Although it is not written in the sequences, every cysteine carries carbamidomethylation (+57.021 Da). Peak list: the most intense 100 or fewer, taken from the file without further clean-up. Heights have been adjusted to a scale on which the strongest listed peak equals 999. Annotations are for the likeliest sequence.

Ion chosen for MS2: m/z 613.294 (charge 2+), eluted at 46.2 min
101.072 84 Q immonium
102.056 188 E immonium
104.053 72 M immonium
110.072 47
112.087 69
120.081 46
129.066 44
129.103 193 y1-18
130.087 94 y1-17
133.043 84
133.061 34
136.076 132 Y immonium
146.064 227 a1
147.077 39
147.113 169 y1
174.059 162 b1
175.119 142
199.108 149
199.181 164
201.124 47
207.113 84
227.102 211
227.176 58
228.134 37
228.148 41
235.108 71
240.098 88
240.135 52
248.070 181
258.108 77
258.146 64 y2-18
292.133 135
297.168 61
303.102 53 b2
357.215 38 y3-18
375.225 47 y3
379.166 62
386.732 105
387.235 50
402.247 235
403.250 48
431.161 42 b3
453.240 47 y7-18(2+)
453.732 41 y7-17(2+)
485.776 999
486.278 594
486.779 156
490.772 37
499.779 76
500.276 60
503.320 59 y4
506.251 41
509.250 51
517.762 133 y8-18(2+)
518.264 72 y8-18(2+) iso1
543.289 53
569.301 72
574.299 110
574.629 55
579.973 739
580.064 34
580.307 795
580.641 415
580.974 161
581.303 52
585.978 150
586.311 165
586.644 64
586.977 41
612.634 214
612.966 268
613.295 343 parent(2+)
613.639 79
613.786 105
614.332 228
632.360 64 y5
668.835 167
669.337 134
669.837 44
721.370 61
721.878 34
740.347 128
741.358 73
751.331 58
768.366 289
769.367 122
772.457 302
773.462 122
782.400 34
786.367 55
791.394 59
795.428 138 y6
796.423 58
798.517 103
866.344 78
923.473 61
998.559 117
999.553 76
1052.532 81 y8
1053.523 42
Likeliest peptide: (ac)-MEQYEKVEK [0.99]
Formula: C53H84N12O19S; Theoretical neutral mass: 1224.5696 Da; Bonds covered: 7 of 8; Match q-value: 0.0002; Protein match: cyclin-dependent kinase (AXG93_1027s1100, A0A176W1S0); Taxon: Marchantia polymorpha; Stretches of unproven order: V7-E8

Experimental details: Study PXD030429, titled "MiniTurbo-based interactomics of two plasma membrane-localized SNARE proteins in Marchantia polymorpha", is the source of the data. Biological source: Marchantia polymorpha. The proteins were cleaved with trypsin. Tandem mass spectra were obtained on Q Exactive by means of HCD fragmentation.